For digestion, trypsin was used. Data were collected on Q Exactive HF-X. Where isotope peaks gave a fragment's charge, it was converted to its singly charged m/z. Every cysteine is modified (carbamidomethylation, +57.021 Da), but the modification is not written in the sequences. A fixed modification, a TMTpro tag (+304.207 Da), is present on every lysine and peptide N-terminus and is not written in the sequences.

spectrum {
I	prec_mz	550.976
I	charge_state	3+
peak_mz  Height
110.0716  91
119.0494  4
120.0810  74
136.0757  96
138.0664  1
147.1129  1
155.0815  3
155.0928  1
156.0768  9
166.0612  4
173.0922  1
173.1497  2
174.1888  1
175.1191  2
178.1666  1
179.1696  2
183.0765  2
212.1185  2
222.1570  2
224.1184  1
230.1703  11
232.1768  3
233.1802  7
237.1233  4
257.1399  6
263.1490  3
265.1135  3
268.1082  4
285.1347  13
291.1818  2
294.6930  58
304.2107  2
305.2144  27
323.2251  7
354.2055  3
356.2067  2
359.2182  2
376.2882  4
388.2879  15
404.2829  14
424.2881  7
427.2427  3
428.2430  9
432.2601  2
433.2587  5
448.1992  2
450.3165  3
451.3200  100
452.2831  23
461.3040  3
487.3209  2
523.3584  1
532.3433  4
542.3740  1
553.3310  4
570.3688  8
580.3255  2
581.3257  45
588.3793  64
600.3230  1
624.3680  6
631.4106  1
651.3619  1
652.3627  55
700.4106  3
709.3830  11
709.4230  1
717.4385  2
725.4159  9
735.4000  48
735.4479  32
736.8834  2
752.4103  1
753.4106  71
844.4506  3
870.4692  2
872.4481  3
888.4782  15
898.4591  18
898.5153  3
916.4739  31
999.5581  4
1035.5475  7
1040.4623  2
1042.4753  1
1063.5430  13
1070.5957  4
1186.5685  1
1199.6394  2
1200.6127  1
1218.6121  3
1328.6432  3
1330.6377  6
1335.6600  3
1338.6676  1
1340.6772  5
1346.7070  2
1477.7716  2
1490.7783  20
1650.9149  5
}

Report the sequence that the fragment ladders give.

Neutral precursor mass: 1649.906 Da, from m/z 550.976 at charge 3+.

y series (read from the C-terminus; start 19.018, water plus a proton):
y1 451.3200: +432.3022 = K(+304.21)
y2 588.3793: +137.0593 = H
y3 735.4479: +147.0686 = F
y4 898.5153: +163.0674 = Y
y5 999.5581: +101.0428 = T
y6 1070.5957: +71.0376 = A
y7 1199.6394: +129.0437 = E
What remains between the final y ion and the whole peptide (MH+)? 451.27 = F with the terminal +304.21

With a proton (1.007) as the starting point, the b ladder from the N-terminus reads:
b1 452.2831: +451.2758 = F with the terminal +304.21
b2 581.3257: +129.0426 = E
b3 652.3627: +71.0370 = A
b4 753.4106: +101.0479 = T
b5 916.4739: +163.0633 = Y
b6 1063.5430: +147.0691 = F
b7 1200.6127: +137.0697 = H
Step from the last b ion to MH+ less water: 432.29 = K(+304.21)

The peptide comes out as FEATYFHK, calculated mass 1649.906 Da.

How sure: very strong
Peaks accounted for:
ion	m/z
y1 +K	451.32
y2 +H	588.38
y2(2+)	294.69
y3 +F	735.45
y4 +Y	898.52
y5 +T	999.56
y6 +A	1070.60
y7 +E	1199.64
y7(2+)	600.32
b1 +F	452.28
b2 +E	581.33
b3 +A	652.36
b4 +T	753.41
b5 +Y	916.47
b6 +F	1063.54
b7 +H	1200.61
y2-18	570.37
y3-18	717.44
b4-18	735.40
b5-18	898.46
a1	424.29
a2	553.33
a3	624.37
a4	725.42
a5	888.48
a6	1035.55
precursor	1650.91
int AT-18	155.08
int AT	173.09
int FH-28	257.14
int FH	285.13
int YFH	448.20
H immonium	110.07
F immonium	120.08
Y immonium	136.08
cleaved tag	305.21